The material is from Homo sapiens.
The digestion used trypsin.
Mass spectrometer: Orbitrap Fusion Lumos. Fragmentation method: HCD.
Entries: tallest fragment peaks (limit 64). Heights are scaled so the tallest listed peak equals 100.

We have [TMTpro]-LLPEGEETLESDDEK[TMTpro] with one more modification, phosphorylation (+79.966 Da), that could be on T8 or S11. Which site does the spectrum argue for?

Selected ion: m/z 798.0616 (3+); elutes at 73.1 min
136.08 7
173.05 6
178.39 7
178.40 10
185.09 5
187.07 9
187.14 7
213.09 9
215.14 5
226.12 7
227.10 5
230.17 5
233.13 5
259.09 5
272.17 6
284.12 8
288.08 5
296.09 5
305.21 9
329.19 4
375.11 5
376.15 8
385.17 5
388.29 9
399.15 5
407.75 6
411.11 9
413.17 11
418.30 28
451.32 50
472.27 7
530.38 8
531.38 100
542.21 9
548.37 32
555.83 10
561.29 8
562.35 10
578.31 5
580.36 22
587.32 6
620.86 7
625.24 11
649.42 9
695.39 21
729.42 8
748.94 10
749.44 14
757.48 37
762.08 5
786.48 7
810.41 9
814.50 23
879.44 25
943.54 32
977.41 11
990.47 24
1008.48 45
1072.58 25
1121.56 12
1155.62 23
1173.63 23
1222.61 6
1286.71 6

It is S11, and not T8, that fits y5 at 977.41, b8 at 1173.63 and b9 at 1286.71. The peptide is [TMTpro]-LLPEGEETLES[Phospho]DDEK[TMTpro]; the site is S11.

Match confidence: very high
Annotation: 187.07 int(EG); 187.14 int(TL-28); 215.14 int(TL); 227.10 int(PE); 259.09 int(EE); 284.12 int(PEG); 305.21 cleaved tag; 413.17 int(PEGE); 418.30 b1; 451.32 y1; 531.38 b2; 542.21 int(PEGEE); 561.29 y7-98(2+); 562.35 y2-18; 580.36 y2; 695.39 y3; 757.48 b4; 810.41 y4; 814.50 b5; 879.44 y5-98; 943.54 b6; 977.41 y5; 1008.48 y6-98; 1072.58 b7; 1121.56 y7-98; 1155.62 b8-18; 1173.63 b8; 1222.61 y8-98; 1286.71 b9